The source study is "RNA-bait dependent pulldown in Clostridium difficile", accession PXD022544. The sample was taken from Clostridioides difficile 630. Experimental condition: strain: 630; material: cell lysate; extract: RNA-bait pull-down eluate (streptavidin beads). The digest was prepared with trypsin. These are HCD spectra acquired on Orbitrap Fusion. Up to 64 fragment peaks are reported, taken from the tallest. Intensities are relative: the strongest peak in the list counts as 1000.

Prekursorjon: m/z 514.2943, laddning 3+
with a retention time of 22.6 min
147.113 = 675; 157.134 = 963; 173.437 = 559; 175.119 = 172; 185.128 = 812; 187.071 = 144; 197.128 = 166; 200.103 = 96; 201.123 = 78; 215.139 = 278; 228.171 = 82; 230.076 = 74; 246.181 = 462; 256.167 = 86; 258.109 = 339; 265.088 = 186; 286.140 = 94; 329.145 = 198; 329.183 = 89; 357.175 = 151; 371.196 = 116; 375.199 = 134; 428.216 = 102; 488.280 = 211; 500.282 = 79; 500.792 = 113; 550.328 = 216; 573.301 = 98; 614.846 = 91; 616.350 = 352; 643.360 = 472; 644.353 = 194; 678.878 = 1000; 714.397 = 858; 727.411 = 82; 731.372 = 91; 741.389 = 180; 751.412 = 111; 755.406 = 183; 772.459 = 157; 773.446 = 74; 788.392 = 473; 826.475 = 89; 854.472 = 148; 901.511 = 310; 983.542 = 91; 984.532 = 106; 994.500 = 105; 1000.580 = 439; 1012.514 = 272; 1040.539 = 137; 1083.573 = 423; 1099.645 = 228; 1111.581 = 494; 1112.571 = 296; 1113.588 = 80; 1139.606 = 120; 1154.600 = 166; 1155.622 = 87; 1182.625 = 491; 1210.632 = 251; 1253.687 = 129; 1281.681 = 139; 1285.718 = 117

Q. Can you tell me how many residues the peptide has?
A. The peptide has 15 residues.

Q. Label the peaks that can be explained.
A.
147.113	y1
246.181	y2
901.511	y8
1000.580	y9
500.792	y9^2
1099.645	y10
550.328	y10^2
614.846	y11^2
1285.718	y12
643.360	y12^2
678.878	y13^2
714.397	y14^2
185.128	b2
256.167	b3
157.134	a2
228.171	a3
187.071	internal GE
200.103	internal AAG
258.109	internal AGE
286.140	internal GEV
329.145	internal AAGE
357.175	internal AGEV

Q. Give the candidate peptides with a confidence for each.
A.
- IAAGEVVERPSSVVK: 0.99

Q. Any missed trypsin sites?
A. There are none.